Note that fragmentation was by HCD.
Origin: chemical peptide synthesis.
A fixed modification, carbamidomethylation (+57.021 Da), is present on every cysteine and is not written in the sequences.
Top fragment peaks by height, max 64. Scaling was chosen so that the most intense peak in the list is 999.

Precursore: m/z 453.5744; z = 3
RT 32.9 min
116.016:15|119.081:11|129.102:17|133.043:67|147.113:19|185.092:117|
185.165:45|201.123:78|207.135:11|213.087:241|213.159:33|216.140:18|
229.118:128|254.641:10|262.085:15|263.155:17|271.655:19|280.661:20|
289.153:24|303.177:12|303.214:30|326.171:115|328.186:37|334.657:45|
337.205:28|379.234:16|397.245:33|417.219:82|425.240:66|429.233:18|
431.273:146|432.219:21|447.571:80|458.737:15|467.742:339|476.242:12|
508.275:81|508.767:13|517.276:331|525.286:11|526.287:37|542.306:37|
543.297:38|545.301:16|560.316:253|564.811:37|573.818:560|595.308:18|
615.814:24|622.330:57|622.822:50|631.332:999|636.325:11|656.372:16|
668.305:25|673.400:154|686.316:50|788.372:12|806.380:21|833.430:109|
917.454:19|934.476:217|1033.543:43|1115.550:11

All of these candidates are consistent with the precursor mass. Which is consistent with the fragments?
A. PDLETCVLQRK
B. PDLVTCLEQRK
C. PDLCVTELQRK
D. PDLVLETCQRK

Best fit: B
The b and y ions that match come to 10 for A, 21 for B, 13 for C and 13 for D.

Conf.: 99%
Identified fragments: 129.102 y1-H2O, 133.043 Imm-C(cam), 147.113 y1, 185.092 a2, 185.165 LV-CO internal, 201.123 VT internal, 213.087 b2, 213.159 LV internal, 216.140 y3++, 229.118 DL internal, 262.085 TC internal, 271.655 y4-H2O++, 280.661 y4++, 303.214 y2, 326.171 b3, 328.186 DLV internal, 337.205 y5++, 397.245 a4, 417.219 y6++, 425.240 b4, 429.233 DLVT internal, 431.273 y3, 447.571 precursor-H2O+++, 458.737 y7-H2O++, 467.742 y7++, 508.275 b5-H2O, 508.767 y8-NH3++, 517.276 y8++, 526.287 b5, 542.306 y4-H2O, 560.316 y4, 564.811 y9-H2O++, 573.818 y9++, 622.330 y10-H2O++, 622.822 y10-NH3++, 631.332 y10++, 656.372 y5-NH3, 668.305 b6-H2O, 673.400 y5, 686.316 b6, 833.430 y6, 917.454 y7-NH3, 934.476 y7, 1033.543 y8